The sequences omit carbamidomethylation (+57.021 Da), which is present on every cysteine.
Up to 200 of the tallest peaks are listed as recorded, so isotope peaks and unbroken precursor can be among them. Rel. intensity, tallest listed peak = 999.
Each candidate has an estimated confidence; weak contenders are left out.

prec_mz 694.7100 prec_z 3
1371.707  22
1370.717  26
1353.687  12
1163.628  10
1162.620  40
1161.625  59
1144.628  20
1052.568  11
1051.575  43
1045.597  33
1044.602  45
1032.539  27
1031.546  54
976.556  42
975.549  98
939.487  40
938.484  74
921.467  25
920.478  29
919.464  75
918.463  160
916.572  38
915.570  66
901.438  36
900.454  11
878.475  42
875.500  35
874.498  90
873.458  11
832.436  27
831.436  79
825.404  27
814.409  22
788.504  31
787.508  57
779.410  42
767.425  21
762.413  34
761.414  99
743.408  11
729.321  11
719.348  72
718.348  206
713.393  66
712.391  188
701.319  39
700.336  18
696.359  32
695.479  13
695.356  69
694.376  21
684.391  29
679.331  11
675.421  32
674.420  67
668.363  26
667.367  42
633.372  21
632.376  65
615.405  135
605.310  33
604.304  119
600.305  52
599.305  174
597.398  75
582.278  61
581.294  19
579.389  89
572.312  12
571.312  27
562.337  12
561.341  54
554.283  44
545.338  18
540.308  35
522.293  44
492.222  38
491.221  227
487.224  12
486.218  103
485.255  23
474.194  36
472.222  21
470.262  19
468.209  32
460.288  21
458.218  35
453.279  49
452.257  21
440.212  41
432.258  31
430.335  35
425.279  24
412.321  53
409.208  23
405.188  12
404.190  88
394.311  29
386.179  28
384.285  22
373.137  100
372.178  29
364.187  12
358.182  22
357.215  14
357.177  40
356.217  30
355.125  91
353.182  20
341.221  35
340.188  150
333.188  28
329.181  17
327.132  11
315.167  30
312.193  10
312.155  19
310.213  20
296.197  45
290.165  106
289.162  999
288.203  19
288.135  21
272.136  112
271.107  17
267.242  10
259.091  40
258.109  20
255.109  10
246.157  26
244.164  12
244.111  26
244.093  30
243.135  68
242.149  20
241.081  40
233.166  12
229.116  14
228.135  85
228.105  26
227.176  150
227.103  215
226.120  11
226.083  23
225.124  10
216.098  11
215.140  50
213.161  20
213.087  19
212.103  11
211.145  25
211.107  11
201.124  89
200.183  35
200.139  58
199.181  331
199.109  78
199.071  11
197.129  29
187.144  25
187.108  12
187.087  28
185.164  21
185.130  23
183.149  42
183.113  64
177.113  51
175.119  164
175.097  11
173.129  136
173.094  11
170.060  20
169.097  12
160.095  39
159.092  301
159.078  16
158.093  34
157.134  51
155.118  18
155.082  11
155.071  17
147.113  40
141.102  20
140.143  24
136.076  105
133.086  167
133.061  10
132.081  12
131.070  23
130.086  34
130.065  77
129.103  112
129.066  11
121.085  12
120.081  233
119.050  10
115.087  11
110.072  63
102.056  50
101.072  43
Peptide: IIEENIPELLSLNLSN[Deamidated]NR
Reliability: 0.98
Modifications: deamidation on N16
Elemental formula: C90H152N24O32
Monoisotopic mass: 2081.1004 Da
Explained intensity: 57%
Source protein: Nuclear RNA export factor 1 (NXF1, Q9UBU9)
Species: Homo sapiens
Precursor neutral mass: 2081.108 Da
Order taken from the database: P7-E8
Fragment matches: 102.06 -> imm E, 158.09 -> y1-NH3, 173.13 -> internal-LS-CO, 175.12 -> y1, 183.11 -> internal-LS-H2O, 183.15 -> internal-IP-CO, 199.11 -> internal-PE-CO, 199.18 -> a2, 200.14 -> internal-NI-CO, 200.18 -> a2 isotope, 201.12 -> internal-LS, 211.15 -> internal-IP, 215.14 -> internal-IE-CO, 216.10 -> internal-EN-CO, 225.12 -> internal-IE-H2O, 226.08 -> internal-EN-H2O, 227.10 -> internal-PE, 227.18 -> b2, 228.11 -> internal-PE isotope, 228.14 -> internal-NI, 241.08 -> internal-EE-H2O, 243.14 -> internal-IE, 244.09 -> internal-EN, 259.09 -> internal-EE, 272.14 -> y2-NH3, 289.16 -> y2, 290.17 -> y2 isotope, 315.17 -> internal-SLN, 340.19 -> internal-IPE, 341.22 -> internal-LNL, 355.13 -> internal-EEN-H2O, 356.22 -> b3, 357.18 -> internal-ENI, 358.18 -> internal-ENI isotope, 372.18 -> internal-IEE, 373.14 -> internal-EEN, 386.18 -> y3-H2O, 404.19 -> y3, 474.19 -> y4-NH3, 485.26 -> b4, 486.22 -> internal-IEEN, 487.22 -> internal-IEEN isotope, 491.22 -> y4, 492.22 -> y4 isotope, 571.31 -> a5, 572.31 -> a5 isotope, 581.29 -> b5-H2O, 582.28 -> b5-NH3, 599.31 -> b5, 600.31 -> b5 isotope, 604.30 -> y5, 605.31 -> y5 isotope, 684.39 -> a6, 700.34 -> y6-H2O, 701.32 -> y6-NH3, 712.39 -> b6, 713.39 -> b6 isotope, 718.35 -> y6, 719.35 -> y6 isotope, 814.41 -> y7-NH3, 831.44 -> y7, 832.44 -> y7 isotope, 900.45 -> y8-H2O, 901.44 -> y8-NH3, 918.46 -> y8, 919.46 -> y8 isotope, 921.47 -> b8-NH3, 938.48 -> b8, 939.49 -> b8 isotope, 1031.55 -> y9, 1051.58 -> b9, 1144.63 -> y10, 1353.69 -> y12-NH3, 1370.72 -> y12

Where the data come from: This one is from Homo sapiens. Recorded for this sample: material: peripheral blood mononuclear cells; treatment: inflammatory stimulation; extract: nuclear proteins; method: Q Exactive LC-MS/MS. The proteins had been digested by trypsin. Fragment ions were generated by HCD.